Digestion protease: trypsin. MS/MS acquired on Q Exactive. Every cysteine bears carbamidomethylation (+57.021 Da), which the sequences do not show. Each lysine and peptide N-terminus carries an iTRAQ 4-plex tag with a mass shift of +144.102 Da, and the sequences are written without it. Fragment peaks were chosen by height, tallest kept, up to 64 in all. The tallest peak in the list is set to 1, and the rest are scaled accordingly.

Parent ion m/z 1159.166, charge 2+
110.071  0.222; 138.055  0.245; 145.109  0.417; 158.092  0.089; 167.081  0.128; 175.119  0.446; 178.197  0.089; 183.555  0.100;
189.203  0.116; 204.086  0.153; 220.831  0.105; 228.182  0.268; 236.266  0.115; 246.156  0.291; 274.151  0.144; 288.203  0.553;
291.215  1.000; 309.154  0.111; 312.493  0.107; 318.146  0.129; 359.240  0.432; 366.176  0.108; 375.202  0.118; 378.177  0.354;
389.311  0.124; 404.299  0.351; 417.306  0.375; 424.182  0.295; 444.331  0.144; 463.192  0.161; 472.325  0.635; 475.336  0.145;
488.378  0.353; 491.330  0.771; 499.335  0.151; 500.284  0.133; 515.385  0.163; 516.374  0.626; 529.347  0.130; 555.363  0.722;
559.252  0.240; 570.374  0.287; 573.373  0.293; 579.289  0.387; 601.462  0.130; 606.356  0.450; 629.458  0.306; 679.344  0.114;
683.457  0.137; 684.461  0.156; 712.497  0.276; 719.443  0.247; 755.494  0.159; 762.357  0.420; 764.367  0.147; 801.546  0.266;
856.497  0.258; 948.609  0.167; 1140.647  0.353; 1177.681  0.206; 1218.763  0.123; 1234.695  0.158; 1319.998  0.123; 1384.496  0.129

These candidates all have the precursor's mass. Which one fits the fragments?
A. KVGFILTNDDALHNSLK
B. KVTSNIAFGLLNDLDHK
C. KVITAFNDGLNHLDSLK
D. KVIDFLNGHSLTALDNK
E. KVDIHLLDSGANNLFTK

Best fit: C

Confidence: 0.99
Ions assigned: 110.071 imm. H | 145.109 tag ion | 291.215 y1 | 366.176 int. HLD | 389.311 a1 | 404.299 y2 | 417.306 b1 | 488.378 a2 | 491.330 y3 | 516.374 b2 | 601.462 a3 | 606.356 y4 | 629.458 b3 | 712.497 b4-H2O | 719.443 y5 | 801.546 b5 | 856.497 y6 | 948.609 b6 | 1140.647 y9 | 1177.681 b8 | 1234.695 b9